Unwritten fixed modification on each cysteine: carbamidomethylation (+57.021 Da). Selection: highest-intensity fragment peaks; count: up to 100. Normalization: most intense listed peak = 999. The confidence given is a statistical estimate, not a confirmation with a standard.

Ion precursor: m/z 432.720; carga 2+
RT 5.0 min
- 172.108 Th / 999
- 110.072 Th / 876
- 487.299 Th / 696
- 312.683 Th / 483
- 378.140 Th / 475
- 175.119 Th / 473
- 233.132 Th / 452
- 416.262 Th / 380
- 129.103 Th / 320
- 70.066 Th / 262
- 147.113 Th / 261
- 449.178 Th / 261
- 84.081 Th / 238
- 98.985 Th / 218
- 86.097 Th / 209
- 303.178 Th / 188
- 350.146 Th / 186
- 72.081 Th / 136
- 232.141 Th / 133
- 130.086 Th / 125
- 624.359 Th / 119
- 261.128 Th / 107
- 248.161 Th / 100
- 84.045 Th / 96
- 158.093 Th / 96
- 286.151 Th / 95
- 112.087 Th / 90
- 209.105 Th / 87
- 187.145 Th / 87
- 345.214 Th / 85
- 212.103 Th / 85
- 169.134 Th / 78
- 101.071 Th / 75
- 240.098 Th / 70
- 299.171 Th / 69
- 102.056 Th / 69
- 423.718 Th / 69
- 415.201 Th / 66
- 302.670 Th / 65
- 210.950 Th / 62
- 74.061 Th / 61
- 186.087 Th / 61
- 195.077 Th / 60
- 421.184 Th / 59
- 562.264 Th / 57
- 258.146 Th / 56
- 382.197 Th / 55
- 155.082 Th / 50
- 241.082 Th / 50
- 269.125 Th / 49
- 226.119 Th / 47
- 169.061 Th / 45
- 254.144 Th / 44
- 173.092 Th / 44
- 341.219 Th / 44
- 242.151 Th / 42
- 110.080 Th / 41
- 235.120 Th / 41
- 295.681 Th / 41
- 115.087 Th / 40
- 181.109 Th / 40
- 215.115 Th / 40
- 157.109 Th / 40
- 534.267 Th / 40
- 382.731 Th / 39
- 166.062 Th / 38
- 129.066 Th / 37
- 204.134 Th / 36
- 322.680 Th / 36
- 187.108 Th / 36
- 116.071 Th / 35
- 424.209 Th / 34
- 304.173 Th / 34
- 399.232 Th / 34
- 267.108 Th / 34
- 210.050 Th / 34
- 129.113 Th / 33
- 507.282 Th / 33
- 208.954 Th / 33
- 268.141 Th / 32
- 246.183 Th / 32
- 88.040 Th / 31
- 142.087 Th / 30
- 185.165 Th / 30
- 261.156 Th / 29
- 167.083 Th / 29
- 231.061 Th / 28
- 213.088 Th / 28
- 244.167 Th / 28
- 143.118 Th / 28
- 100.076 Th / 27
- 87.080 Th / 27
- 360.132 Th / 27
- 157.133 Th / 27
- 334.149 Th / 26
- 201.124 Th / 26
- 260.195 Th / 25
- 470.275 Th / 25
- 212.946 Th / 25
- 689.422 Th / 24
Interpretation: (-17.03)-QEHALQR - 0.98
Molecular formula: C36H57N13O12
Calculated mass: 863.4250 Da
Matched intensity: 50%
Cleavages seen: 5 of 6
Source protein: Mitochondrial import inner membrane translocase subunit Tim21 (CELE_F56B3.11, Q9TXR7)
Precursor neutral mass: 863.425 Da
Order not shown by the fragments: Q1-E2
Peak labels:
  84.045 a1
  86.097 imm L/I
  101.071 imm Q
  102.056 imm E
  110.072 imm H
  112.087 imm R-NH3
  129.113 imm R
  157.109 y1-H2O
  158.093 y1-NH3
  175.119 y1
  181.109 internal-HA-CO
  209.105 internal-HA
  213.088 a2
  241.082 b2
  242.151 internal-LQ
  267.108 internal-EH
  286.151 y2-NH3
  303.178 y2
  304.173 y5-NH3²⁺
  312.683 y5²⁺
  350.146 a3
  360.132 b3-H2O
  378.140 b3
  399.232 y3-NH3
  416.262 y3
  421.184 a4
  423.718 precursor-H2O²⁺
  424.209 precursor-NH3²⁺
  449.178 b4
  470.275 y4-NH3
  487.299 y4
  534.267 a5
  562.264 b5
  624.359 y5

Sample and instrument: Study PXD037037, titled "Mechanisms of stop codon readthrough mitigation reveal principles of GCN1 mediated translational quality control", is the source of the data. Species listed for the study: Caenorhabditis elegans and Homo sapiens. Digestion was done with trypsin. Instrument used: Q Exactive HF. Fragmentation used: HCD.